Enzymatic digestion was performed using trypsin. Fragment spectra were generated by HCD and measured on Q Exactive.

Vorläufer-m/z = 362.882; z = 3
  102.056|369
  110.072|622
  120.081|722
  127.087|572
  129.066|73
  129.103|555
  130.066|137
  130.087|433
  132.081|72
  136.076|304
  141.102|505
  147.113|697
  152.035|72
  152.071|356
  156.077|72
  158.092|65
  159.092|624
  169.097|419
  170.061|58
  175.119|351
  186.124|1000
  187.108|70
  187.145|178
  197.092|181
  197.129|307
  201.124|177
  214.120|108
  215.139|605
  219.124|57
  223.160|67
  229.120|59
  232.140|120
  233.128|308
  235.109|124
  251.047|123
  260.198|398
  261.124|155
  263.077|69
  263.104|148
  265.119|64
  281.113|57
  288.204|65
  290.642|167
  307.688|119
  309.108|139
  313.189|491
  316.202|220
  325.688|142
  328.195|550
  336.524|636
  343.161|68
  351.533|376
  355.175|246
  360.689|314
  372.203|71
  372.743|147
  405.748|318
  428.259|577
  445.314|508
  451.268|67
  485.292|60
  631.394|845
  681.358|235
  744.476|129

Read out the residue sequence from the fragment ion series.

At charge 3+, a precursor m/z of 362.882 gives a neutral mass of 1085.624 Da.

y series, C-terminal end first, starting from the mass of water plus a proton (19.018):
y1 147.113: +128.095 = K
y2 260.198: +113.085 = L/I
y3 445.314: +185.116 = K(+57.02)
y4 631.394: +186.080 = W
y5 744.476: +113.082 = L/I
From: last y ion; to: whole peptide (MH+); difference: 342.16 = an unread stretch

b-ion series, N-terminus onward, starting at 1.007 (a proton):
b2 214.120: +213.113 = tentatively G + R, or N + V, order unknown
b3 343.161: +129.041 = E

What the steps support is {213.113}ELWK(cam)LK; they leave the rest open. Any L could be I.

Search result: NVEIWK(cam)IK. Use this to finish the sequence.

NV accounts for the 213.113 gap (calc. 213.111).
Calculated mass 1085.623 Da; observed 1085.624 Da.

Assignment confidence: 90%
Assigned peaks: a2 at 186.124, y4 at 631.394, y1 at 147.113, imm. W at 159.092, y6-H2O^2 at 428.259, y1-H2O at 129.103, y3 at 445.314, y1-NH3 at 130.087, y2 at 260.198, imm. E at 102.056, y4^2 at 316.202, b2-NH3 at 197.092, y5^2 at 372.743, y5 at 744.476, y4-NH3^2 at 307.688, b2 at 214.120, b3 at 343.161, y3^2 at 223.160, int(IWK(cam)) at 485.292